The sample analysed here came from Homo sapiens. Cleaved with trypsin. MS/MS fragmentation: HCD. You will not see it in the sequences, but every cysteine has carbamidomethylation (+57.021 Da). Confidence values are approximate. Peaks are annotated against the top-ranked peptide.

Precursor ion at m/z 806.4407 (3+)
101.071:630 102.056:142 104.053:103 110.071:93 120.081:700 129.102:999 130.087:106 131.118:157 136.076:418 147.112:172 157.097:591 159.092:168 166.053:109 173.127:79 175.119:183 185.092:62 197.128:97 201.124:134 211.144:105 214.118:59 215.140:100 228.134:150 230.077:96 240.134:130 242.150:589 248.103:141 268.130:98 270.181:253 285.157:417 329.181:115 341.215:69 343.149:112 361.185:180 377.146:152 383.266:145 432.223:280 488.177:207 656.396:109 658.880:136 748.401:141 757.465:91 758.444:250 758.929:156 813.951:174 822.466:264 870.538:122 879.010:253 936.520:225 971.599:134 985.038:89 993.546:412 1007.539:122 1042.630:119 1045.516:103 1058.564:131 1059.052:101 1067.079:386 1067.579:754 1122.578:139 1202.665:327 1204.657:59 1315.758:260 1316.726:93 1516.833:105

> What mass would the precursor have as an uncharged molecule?
2416.300 Da = 3 × (m/z − 1.00728).

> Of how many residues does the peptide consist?
20 residues long.

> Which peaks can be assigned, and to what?
- y1, 147.112
- y6, 757.465
- y8, 971.599
- y9, 1042.630
- y10, 1202.665
- y11, 1315.758
- y13^2, 758.444
- y14^2, 822.466
- y15^2, 879.010
- y16^2, 936.520
- y17^2, 993.546
- y18^2, 1067.079
- b1, 157.097
- b2, 285.157
- b3, 432.223
- y1-17, 130.087
- y14-17^2, 813.951
- y17-17^2, 985.038
- y18-17^2, 1058.564
- y19-17^2, 1122.578
- b2-17, 268.130
- a1, 129.102
- internal-SL-28, 173.127
- internal-TL-18, 197.128
- internal-SL, 201.124
- internal-NV, 214.118
- internal-TL, 215.140
- internal-ND, 230.077
- internal-LQ, 242.150
- internal-LQS, 329.181
- internal-FND, 377.146
- imm. Q, 101.071
- imm. F, 120.081
- y18^2 13C, 1067.579

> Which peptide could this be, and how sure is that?
[Carbamyl]-IQFNDLQSLLCATLQNVLRK
Match confidence: near certain, 99%

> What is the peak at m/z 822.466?
What appears at m/z 822.466 is y14^2, namely the last 14 residues (QSLLCATLQNVLRK), charge 2+.